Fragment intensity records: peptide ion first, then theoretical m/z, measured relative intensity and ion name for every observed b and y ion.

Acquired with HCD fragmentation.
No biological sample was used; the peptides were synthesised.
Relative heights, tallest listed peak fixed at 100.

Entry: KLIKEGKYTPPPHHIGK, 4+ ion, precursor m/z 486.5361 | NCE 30
147.113 9 y1
204.134 19 y2
227.642 16 y4^2
242.186 9 b2
317.218 12 y3
355.270 9 b3
386.901 22 b10^3
393.224 31 y7^2
399.266 12 b7^2
419.252 16 b11^3
441.751 100 y8^2
444.579 25 y12^3
454.277 31 y4
480.797 12 b8^2
492.275 16 y9^2
530.291 16 y14^3
531.321 25 b9^2
542.975 6 b14^3
567.986 31 y15^3
573.806 6 y10^2
579.848 12 b10^2
591.336 28 y5
599.677 22 b16^3
605.681 47 y16^3
669.429 6 b6
688.389 47 y6
730.886 9 y13^2
745.430 16 b13^2
785.442 41 y7
794.933 19 y14^2
882.494 19 y8

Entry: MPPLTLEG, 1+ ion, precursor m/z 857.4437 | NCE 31
205.082 4 y2
229.101 34 b2
326.153 51 b3
419.214 3 y4
439.237 36 b4
540.285 29 b5
629.350 24 y6
653.369 29 b6
726.403 100 y7
782.412 22 b7

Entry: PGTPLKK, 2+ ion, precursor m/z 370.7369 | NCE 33
147.113 100 y1
155.081 91 b2
256.129 68 b3
275.208 70 y2
353.182 8 b4
388.292 15 y3
466.266 8 b5
485.345 93 y4
586.392 19 y5
594.361 6 b6
643.414 68 y6

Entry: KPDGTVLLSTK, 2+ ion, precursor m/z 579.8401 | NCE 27
147.113 24 y1
226.155 42 b2
248.160 26 y2
335.193 35 y3
341.182 19 b3
356.205 1 b7^2
398.203 2 b4
412.747 2 b8^2
448.277 12 y4
456.263 2 b9^2
499.251 3 b5
506.787 7 b10^2
515.793 76 y10^2
561.361 12 y5
598.320 8 b6
660.429 6 y6
711.404 17 b7
761.477 3 y7
818.498 26 y8
824.488 21 b8
911.520 13 b9
933.525 46 y9
1012.567 16 b10
1030.578 100 y10

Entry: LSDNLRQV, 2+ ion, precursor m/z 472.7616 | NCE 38
118.086 5 y1
201.123 10 b2
246.145 5 y2
316.150 2 b3
402.246 15 y3
430.193 3 b4
515.330 16 y4
629.373 55 y5
699.378 2 b6
744.400 50 y6
831.432 100 y7

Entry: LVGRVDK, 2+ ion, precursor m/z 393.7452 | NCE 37
147.113 36 y1
213.160 6 b2
262.140 12 y2
337.203 7 y6^2
361.208 6 y3
426.282 5 b4
574.331 100 y5
640.378 7 b6
673.399 83 y6

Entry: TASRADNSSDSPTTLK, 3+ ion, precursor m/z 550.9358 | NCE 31
147.113 27 y1
173.092 52 b2
260.197 8 y2
280.176 19 y5^2
301.648 2 b6^2
323.692 6 y6^2
358.670 9 b7^2
361.245 11 y3
402.186 13 b8^2
416.225 8 b4
462.292 9 y4
487.262 7 b5
559.345 81 y5
602.289 31 b6
646.377 73 y6
696.342 3 y13^2
716.332 49 b7
739.858 100 y14^2
761.404 93 y7
775.376 40 y15^2
803.364 22 b8
848.436 49 y8
890.396 9 b9
935.468 11 y9
1005.423 12 b10
1092.455 3 b11

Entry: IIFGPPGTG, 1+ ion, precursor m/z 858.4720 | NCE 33
227.175 4 b2
331.161 15 y4
428.214 100 y5
431.265 3 b4
485.235 16 y6
528.318 1 b5
632.304 6 y7

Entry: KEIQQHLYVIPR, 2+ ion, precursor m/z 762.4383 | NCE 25
175.119 11 y1
258.145 7 b2
272.172 63 y2
371.229 19 b3
385.256 41 y3
484.324 19 y4
499.287 7 b4
570.314 4 b9^2
626.856 4 b10^2
627.346 11 b5
633.870 67 y10^2
647.388 44 y5
698.391 100 y11^2
760.472 41 y6
764.405 22 b6
877.489 37 b7
897.531 59 y7
1025.589 44 y8
1040.552 11 b8
1139.621 33 b9
1153.648 30 y9
1252.705 48 b10
1266.732 7 y10
1395.774 4 y11

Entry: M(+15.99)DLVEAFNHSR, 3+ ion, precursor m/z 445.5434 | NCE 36
175.119 42 y1
200.109 24 y3^2
257.130 14 y4^2
262.151 65 y2
263.070 37 b2
330.664 19 y5^2
366.183 25 y6^2
376.154 31 b3
399.210 67 y3
430.704 14 y7^2
480.238 9 y8^2
513.253 100 y4
660.321 73 y5
731.358 88 y6
860.401 89 y7
959.469 16 y8

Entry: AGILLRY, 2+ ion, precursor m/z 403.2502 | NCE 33
129.066 6 b2
182.081 5 y1
242.150 10 b3
282.679 2 y4^2
338.182 9 y2
355.234 1 b4
451.266 47 y3
564.350 100 y4
624.419 1 b6
677.434 13 y5
734.456 28 y6

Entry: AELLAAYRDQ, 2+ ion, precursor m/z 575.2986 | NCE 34
201.087 76 b2
314.171 48 b3
418.204 6 y3
427.255 3 b4
581.268 29 y4
652.305 48 y5
723.342 100 y6
836.426 42 y7
949.510 20 y8